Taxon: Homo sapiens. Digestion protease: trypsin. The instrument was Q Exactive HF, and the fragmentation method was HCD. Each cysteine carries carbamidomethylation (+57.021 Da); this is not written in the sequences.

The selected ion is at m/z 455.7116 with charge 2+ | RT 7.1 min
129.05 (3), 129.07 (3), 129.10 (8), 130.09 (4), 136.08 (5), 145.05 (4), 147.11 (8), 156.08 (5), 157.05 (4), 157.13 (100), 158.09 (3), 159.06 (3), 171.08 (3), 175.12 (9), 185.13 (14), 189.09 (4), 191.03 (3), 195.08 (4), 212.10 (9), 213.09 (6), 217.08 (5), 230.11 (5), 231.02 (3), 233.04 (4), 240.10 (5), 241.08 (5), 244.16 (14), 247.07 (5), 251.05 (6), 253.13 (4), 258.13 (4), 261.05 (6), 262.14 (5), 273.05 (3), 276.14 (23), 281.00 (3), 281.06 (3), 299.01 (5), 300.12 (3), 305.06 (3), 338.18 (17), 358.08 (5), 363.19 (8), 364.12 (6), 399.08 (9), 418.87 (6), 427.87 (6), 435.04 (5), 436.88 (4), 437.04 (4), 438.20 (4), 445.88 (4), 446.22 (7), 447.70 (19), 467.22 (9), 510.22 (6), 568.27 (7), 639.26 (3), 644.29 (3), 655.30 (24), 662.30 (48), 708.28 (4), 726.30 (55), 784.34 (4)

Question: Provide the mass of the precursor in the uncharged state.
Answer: From (m/z − 1.00728) × 2 we get 909.409 Da.

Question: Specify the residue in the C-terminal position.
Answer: K, that is, lysine.

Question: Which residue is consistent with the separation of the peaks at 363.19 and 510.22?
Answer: Delta = 147.03; match: methionine (M) with oxidation (residue mass 147.04).

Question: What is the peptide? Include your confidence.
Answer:
1) AISEM(ox)TDK, secure, 99%

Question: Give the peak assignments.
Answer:
- 157.13: a2
- 726.30: y6
- 662.30: y6-CH4SO
- 185.13: b2
- 244.16: a3
- 129.10: y1-H2O
- 147.11: y1
- 363.19: y3
- 446.22: y4-CH4SO
- 510.22: y4
- 364.12: internal SEM(ox)
- 262.14: y2
- 708.28: y6-H2O
- 130.09: y1-NH3
- 639.26: y5

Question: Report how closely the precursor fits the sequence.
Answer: That is an error of -3.0 ppm, since the calculated m/z is 455.7130.

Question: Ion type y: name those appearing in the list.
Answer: y1, y2, y3, y4, y5 and y6.

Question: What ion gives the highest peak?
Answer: Peak at m/z 157.13, assigned a2: the first 2 residues (AI), charge 1+, minus CO.

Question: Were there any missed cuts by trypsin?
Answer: There are none.